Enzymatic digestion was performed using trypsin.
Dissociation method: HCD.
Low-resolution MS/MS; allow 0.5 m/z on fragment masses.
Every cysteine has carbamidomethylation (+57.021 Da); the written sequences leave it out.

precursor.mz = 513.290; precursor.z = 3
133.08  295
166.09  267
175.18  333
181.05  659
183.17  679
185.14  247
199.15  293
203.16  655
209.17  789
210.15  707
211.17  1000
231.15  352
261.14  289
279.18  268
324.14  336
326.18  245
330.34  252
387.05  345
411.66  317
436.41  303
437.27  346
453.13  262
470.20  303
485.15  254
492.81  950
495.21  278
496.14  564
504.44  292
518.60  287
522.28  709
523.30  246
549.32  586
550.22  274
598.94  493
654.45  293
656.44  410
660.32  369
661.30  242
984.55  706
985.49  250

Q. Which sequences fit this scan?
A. {"TEPILPDIHPLHR": "99%"}

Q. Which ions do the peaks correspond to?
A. 175.18 -> y1, 522.28 -> y4, 330.34 -> y5++, 387.05 -> y6++, 984.55 -> y8, 492.81 -> y8++, 549.32 -> y9++, 654.45 -> y11++, 231.15 -> b2, 326.18 -> b6++, 504.44 -> y4-H2O, 203.16 -> a2, 523.30 -> y4 isotope, 985.49 -> y8 isotope

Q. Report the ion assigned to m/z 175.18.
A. Ion y1 is the peak at m/z 175.18: the last residue (R), charge 1+.

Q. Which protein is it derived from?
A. ADAM metallopeptidase domain 7 (A0A8D1X8J8), residues 724 to 736 (not unique: other genes encoding it, 26).

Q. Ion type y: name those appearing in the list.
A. y1, y4, y5, y6, y8, y9 and y11.

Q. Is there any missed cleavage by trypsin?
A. Missed cleavages: none.